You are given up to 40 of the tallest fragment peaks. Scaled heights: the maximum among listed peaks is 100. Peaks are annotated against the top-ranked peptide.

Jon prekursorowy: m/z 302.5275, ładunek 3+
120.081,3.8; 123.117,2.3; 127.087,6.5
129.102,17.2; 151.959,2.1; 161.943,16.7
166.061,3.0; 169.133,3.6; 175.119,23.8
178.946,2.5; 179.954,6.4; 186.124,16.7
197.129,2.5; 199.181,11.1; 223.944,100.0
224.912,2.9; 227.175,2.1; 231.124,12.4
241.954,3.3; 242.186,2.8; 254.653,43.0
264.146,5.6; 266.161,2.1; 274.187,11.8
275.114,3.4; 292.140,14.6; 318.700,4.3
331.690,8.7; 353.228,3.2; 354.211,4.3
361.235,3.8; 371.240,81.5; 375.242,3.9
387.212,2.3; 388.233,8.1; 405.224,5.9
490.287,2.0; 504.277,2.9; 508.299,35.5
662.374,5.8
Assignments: 129.102 a1; 169.133 int. PV-CO; 175.119 y1; 186.124 y3++; 197.129 int. PV; 242.186 a2; 254.653 y4++; 266.161 int. KH; 274.187 y2; 318.700 y5++; 353.228 y3-H2O; 354.211 y3-NH3; 371.240 y3; 375.242 y6++; 490.287 y4-H2O; 508.299 y4
Candidate peptides: {"(carb)-LLKHPVR": "favoured, 65%", "LLK(carb)HPVR": "outside chance, 20%"}
Species: Salpingoeca rosetta
Observed mass: 904.561 Da

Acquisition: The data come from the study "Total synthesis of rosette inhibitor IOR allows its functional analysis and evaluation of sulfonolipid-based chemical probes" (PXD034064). Digest: trypsin.